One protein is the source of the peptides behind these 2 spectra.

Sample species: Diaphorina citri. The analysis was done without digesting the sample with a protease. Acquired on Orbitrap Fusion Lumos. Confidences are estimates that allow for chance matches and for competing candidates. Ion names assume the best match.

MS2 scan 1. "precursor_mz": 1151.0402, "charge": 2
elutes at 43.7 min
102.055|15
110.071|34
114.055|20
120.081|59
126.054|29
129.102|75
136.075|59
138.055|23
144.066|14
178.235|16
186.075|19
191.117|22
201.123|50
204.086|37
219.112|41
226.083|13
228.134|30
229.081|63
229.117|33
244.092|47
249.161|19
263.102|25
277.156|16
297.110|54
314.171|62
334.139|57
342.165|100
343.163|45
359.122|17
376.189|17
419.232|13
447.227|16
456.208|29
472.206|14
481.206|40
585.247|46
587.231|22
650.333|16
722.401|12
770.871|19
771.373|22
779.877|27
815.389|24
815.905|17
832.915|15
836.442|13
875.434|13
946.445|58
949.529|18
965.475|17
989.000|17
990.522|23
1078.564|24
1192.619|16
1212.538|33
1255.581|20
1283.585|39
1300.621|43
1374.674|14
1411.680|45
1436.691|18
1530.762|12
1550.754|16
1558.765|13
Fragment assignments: {"297.110": "y2 +YD", "1374.674": "y11", "114.055": "b1 +[+42.0106]-A", "229.081": "b2 +D", "342.165": "b3 +L", "456.208": "b4 +N", "585.247": "b5 +E", "1212.538": "b10", "1283.585": "b11 +A", "1411.680": "b12 +K", "1558.765": "b13 +F", "779.877": "b13++", "815.389": "b14++ +A", "946.445": "b16++ +FD", "770.871": "b13-H2O++", "771.373": "b13-NH3++", "314.171": "a3", "1530.762": "a13", "191.117": "internal-FA-CO", "201.123": "internal-DL-CO", "219.112": "internal-FA", "226.083": "internal-NE-H2O", "228.134": "internal-LN", "229.117": "internal-DL", "244.092": "internal-NE", "249.161": "internal-IY-CO", "263.102": "internal-FD", "277.156": "internal-IY", "334.139": "internal-AFD", "343.163": "internal-DLN", "359.122": "internal-NED", "376.189": "internal-FDI", "447.227": "internal-AFDI", "472.206": "internal-DLNE", "481.206": "internal-FAFD", "102.055": "Imm-E", "120.081": "Imm-F", "136.075": "Imm-Y"}
Candidates, best first:
#1 [+42.0106]-ADLNEDQVERAKFAFDIYD | 0.99

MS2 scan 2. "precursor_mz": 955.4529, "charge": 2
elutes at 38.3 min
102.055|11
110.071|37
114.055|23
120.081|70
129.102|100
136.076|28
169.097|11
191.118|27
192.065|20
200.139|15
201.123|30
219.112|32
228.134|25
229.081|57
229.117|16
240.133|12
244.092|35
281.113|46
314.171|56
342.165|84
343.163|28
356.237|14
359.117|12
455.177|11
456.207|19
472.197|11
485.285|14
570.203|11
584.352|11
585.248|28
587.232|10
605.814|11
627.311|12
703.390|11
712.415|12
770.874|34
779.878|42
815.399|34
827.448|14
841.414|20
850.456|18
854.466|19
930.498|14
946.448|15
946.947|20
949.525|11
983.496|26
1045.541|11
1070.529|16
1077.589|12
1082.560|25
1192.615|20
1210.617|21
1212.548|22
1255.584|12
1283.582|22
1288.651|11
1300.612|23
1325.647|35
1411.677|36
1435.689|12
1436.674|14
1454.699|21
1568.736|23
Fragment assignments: {"281.113": "y2 +FD", "627.311": "y5 +KFA", "983.496": "y8 +ERA", "1082.560": "y9 +V", "1210.617": "y10 +Q", "605.814": "y10++", "1325.647": "y11 +D", "1454.699": "y12 +E", "1568.736": "y13 +N", "841.414": "y14++ +L", "114.055": "b1 +[+42.0106]-A", "229.081": "b2 +D", "342.165": "b3 +L", "456.207": "b4 +N", "585.248": "b5 +E", "1212.548": "b10", "1283.582": "b11 +A", "1411.677": "b12 +K", "779.878": "b13++ +F", "815.399": "b14++ +A", "1192.615": "y10-H2O", "1436.674": "y12-H2O", "770.874": "b13-H2O++", "314.171": "a3", "1255.584": "a11", "946.448": "parent-H2O++", "946.947": "parent-NH3++", "191.118": "internal-FA-CO", "200.139": "internal-AK", "201.123": "internal-DL-CO", "219.112": "internal-FA", "228.134": "internal-LN", "229.117": "internal-DL", "244.092": "internal-NE", "343.163": "internal-DLN", "356.237": "internal-RAK", "359.117": "internal-NED", "485.285": "internal-ERAK", "102.055": "Imm-E", "120.081": "Imm-F"}
Candidates, best first:
#1 [+42.0106]-ADLNEDQVERAKFAFD | 0.99

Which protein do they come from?
Myosin light chain alkali (LOC103508000, A0A1S3CZ62).

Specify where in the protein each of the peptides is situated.
ADLNEDQVERAKFAFD (2-17), ADLNEDQVERAKFAFDIYD (2-20).

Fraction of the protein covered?
19 of the 157 residues, or 12%.